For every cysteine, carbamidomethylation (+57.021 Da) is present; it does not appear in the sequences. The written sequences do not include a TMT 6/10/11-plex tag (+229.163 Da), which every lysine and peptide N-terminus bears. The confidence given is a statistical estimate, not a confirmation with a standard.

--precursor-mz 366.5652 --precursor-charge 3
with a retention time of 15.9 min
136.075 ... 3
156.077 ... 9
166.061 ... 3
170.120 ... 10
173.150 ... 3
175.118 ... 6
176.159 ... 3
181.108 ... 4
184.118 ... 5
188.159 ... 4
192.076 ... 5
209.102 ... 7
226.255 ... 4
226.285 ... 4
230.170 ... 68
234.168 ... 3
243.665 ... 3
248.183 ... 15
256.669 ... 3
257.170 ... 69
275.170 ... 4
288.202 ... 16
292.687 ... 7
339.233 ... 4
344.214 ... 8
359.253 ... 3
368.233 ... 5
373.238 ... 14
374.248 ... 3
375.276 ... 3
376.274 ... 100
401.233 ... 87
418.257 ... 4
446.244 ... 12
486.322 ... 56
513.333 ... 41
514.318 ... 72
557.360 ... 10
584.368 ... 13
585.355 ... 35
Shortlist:
1. GGGIAHK: 0.90
PTMs: only the fixed ones | Elemental formula: C43[13C]8H86N12[15N]2O12 | Explained intensity: 81% | Bonds covered: 5 of 6 | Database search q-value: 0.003 | Source protein: Branched-chain alpha-ketoacid dehydrogenase kinase (BCKDK, O14874) | Position in protein: 317-323 | Organism: Homo sapiens | Measured neutral mass: 1096.674 Da
Peak annotations: AH-CO internal 181.108, AH internal 209.102, cleaved tag 230.170, y2++ 257.170, y3++ 292.687, b2 344.214, a3 373.238, y1 376.274, b3 401.233, a4 486.322, y2 513.333, b4 514.318, a5 557.360, y3 584.368, b5 585.355

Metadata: Derived from Homo sapiens. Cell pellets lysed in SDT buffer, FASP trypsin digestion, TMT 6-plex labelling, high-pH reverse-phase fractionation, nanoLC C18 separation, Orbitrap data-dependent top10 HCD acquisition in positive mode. The sample: strain: SaOS-2; material: osteosarcoma cells; tmt mix: MST4 overexpression and empty vector control, three replicates each. The proteins had been digested by trypsin. Acquisition details: instrument Orbitrap Fusion, fragmentation HCD.